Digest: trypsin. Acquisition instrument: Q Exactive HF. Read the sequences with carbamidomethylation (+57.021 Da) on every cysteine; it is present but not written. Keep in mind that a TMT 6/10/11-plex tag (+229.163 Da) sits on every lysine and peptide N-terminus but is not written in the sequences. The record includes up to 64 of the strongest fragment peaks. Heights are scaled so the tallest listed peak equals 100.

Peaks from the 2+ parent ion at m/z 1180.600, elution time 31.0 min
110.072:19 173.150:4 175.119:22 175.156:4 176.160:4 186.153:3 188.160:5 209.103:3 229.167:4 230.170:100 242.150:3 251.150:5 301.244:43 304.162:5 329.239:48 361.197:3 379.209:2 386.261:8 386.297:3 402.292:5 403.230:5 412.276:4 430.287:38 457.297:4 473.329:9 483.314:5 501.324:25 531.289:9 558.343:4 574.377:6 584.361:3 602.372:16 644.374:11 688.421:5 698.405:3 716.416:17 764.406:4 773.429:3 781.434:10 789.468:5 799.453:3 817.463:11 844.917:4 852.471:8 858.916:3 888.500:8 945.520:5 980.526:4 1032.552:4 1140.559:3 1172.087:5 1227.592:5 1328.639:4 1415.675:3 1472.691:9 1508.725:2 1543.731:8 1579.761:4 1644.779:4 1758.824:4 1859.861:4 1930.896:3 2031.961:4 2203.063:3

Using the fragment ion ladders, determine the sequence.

For precursor m/z 1180.600 and charge 2+: neutral mass 2359.185 Da.

y series from the C-terminal end, starting value H2O + H+ (19.018):
y1 175.119: +156.101 = R
y2 304.162: +129.043 = E
y3 403.230: +99.068 = V
y4 531.289: +128.059 = Q
y5 644.374: +113.085 = L/I
y6 781.434: +137.060 = H
y7 852.471: +71.037 = A
y8 980.526: +128.055 = Q
y9 1140.559: +160.033 = C(+57.02)
y10 1227.592: +87.033 = S
y11 1328.639: +101.047 = T
y12 1415.675: +87.036 = S
y13 1472.691: +57.016 = G
y14 1543.731: +71.040 = A
y15 1644.779: +101.048 = T
y16 1758.824: +114.045 = N
y17 1859.861: +101.037 = T
y18 1930.896: +71.035 = A
y19 2031.961: +101.065 = T
The whole peptide (MH+) lies 328.23 above the last y ion, matching V with the terminal +229.16

b ions, from the N-terminus, starting at a proton (1.007):
b1 329.239: +328.232 = V with the terminal +229.16
b2 430.287: +101.048 = T
b3 501.324: +71.037 = A
b4 602.372: +101.048 = T
b5 716.416: +114.044 = N
b6 817.463: +101.047 = T
b7 888.500: +71.037 = A
b8 945.520: +57.020 = G
b9 1032.552: +87.032 = S
b 1508.725: +476.173 = unidentified residues
b 1579.761: +71.036 = A

Spectrum assigned to VTATNTAGSTSCQAHLQVER (calc. 2359.175 Da). These steps cannot tell L from I.

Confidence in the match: 0.99
Fragment matches: y(1) = 175.119, y(2) = 304.162, y(3) = 403.230, y(4) = 531.289, y(5) = 644.374, y(6) = 781.434, y(7) = 852.471, y(8) = 980.526, y(9) = 1140.559, y(10) = 1227.592, y(11) = 1328.639, y(12) = 1415.675, y(13) = 1472.691, y(14) = 1543.731, y(15) = 1644.779, y(16) = 1758.824, y(17) = 1859.861, y(18) = 1930.896, y(19) = 2031.961, b(1) = 329.239, b(2) = 430.287, b(3) = 501.324, b(4) = 602.372, b(5) = 716.416, b(6) = 817.463, b(7) = 888.500, b(8) = 945.520, b(9) = 1032.552, b(13) = 1508.725, b(14) = 1579.761, b(15)++ = 858.916, y(6)-NH3 = 764.406, b(2)-H2O = 412.276, b(3)-H2O = 483.314, b(4)-H2O = 584.361, b(5)-H2O = 698.405, b(6)-H2O = 799.453, a(1) = 301.244, a(2) = 402.292, a(3) = 473.329, a(4) = 574.377, a(5) = 688.421, a(6) = 789.468, prec-NH3++ = 1172.087, internal-AH = 209.103, internal-LQ = 242.150, internal-HL = 251.150, internal-HLQ = 379.209, imm(H) = 110.072, whole tag = 230.170